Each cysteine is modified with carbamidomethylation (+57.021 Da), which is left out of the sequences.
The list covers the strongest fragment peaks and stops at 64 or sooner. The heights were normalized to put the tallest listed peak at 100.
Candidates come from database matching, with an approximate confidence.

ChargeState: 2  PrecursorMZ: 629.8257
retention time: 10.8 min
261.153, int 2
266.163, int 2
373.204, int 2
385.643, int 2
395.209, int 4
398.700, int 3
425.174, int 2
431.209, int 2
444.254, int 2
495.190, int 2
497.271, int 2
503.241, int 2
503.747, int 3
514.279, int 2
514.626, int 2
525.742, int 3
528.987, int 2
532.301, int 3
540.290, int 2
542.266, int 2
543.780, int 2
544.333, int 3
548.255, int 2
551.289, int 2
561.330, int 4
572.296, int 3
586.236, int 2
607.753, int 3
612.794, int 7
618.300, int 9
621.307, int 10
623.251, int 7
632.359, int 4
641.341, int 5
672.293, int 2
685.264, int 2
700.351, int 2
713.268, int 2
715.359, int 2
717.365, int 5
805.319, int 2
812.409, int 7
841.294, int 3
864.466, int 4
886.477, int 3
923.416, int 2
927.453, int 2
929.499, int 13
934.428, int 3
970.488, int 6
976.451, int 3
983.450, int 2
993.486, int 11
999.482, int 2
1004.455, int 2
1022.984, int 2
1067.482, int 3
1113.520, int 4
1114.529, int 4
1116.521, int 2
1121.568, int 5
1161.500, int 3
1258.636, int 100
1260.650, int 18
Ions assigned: [(261.153, "y2 +NK"), (618.300, "y5 +GNW"), (717.365, "y6 +V"), (993.486, "y8 +EF"), (1121.568, "y9 +K"), (266.163, "b2 +HK"), (395.209, "b3 +E"), (542.266, "b4 +F"), (641.341, "b5 +V"), (812.409, "b7 +GN"), (700.351, "y6-NH3"), (976.451, "y8-NH3"), (548.255, "b9-NH3++"), (514.279, "a4"), (621.307, "parent-NH3++"), (1258.636, "parent")]
Candidates:
1. HKEFVGNWNK, 90%
Modified residues: none | Formula: C58H83N17O15 | Calculated mass: 1257.6255 Da | Mass error: +9.0 ppm | Share of listed intensity explained: 52% | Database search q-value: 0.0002 | Taxon: Homo sapiens | Stretches of unproven order: G6-N7, N9-K10

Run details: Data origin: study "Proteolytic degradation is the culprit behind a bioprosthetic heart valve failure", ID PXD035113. The biological source of the sample is Homo sapiens. Digested with trypsin. For these measurements the instrument was maXis.